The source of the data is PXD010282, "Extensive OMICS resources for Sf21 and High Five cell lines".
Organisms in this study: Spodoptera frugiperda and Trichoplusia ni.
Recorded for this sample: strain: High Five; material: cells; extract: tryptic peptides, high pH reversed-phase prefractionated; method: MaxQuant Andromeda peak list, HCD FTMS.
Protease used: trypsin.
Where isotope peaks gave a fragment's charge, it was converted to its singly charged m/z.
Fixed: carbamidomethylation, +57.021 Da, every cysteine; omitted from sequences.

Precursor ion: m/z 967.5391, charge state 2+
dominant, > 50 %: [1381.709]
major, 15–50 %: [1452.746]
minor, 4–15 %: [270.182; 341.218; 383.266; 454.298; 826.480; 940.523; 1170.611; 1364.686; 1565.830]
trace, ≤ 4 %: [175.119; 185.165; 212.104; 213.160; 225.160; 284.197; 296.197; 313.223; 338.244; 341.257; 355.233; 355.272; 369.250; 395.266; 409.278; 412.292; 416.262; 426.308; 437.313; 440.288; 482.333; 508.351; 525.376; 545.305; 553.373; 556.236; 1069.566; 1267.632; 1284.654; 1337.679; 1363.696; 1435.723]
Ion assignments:
ion	m/z
y(1)	175.119
y(4)	416.262
y(5)	545.305
y(8)	826.480
y(9)	940.523
y(10)	1069.566
y(11)	1170.611
y(12)	1284.654
y(13)	1381.709
y(14)	1452.746
y(15)	1565.830
b(3)	270.182
b(4)	369.250
b(5)	482.333
b(6)	553.373
y(12)-NH3	1267.632
y(13)-H2O	1363.696
y(13)-NH3	1364.686
y(14)-NH3	1435.723
a(4)	341.257
a(6)	525.376
int(LV-CO)	185.165
int(PN)	212.104
int(LV)	213.160
int(VLA)	284.197
int(GLVL)	383.266
int(PNTEN)	556.236
Possible peptides:
  VGLVLAPNTENPALEAAVR (confidence 0.99)
Molecular formula: C85H144N24O27 | Monoisotopic mass: 1933.0633 Da | Mass error: +0.2 ppm | Matched intensity: 85% | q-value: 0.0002 | From protein: UDP-glucose:glycoprotein glucosyltransferase (LOC113492729, A0A7E5VCZ8) | Location: 536-554 | Taxon: Trichoplusia ni | Observed mass: 1933.064 Da | Order taken from the database: V1-L3, P12-L14, A16-V18